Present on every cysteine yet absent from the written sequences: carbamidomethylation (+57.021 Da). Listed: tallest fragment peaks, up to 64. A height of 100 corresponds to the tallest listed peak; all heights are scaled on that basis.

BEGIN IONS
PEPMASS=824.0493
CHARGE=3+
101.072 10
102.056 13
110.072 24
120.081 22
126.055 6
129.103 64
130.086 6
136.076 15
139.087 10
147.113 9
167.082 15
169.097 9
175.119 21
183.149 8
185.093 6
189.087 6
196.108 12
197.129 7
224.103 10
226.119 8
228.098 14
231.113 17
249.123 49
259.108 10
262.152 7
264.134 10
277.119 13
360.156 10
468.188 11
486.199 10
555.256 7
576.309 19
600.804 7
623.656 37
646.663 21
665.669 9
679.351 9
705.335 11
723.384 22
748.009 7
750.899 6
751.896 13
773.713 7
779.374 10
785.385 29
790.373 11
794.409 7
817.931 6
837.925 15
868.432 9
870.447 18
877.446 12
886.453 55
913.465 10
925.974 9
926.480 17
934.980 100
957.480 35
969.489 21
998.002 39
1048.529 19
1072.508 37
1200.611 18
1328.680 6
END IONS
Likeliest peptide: EFTGS[+79.9663]PPSSATKKDSFFSNISR [high]
Formula: C105H161N28O39P; Precursor error: +1.9 ppm; Intensity explained: 57%; Bond coverage: 14 of 21; Organism: Homo sapiens; Precursor neutral mass: 2469.126 Da; Stretches of unproven order: E1-F2, T3-S5, A10-K12, S18-I20
Labelled peaks: 175.119 y1, 262.152 y2, 576.309 y5, 723.384 y6, 870.447 y7, 957.480 y8, 1072.508 y9, 1200.611 y10, 600.804 y10(2+), 750.899 y13(2+), 794.409 y14(2+), 837.925 y15(2+), 886.453 y16(2+), 934.980 y17(2+), 277.119 b2, 877.446 y16-18(2+), 925.974 y17-18(2+), 969.489 y18-98(2+), 998.002 y19-98(2+), 1048.529 y20-98(2+), 259.108 b2-18, 360.156 b3-18, 102.056 a1, 249.123 a2, 167.082 int PS-18, 185.093 int PS, 120.081 Imm-F, 926.480 y17-18(2+) 13C

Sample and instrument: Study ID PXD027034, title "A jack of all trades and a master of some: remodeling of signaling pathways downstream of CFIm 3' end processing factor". The sample comes from Homo sapiens. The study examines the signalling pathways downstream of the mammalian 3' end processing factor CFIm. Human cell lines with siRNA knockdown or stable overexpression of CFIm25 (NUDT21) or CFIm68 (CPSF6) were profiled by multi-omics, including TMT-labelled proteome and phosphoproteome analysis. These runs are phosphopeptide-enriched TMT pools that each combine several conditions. Recorded for this sample: material: cultured cells (cell line). The data come from Q Exactive HF.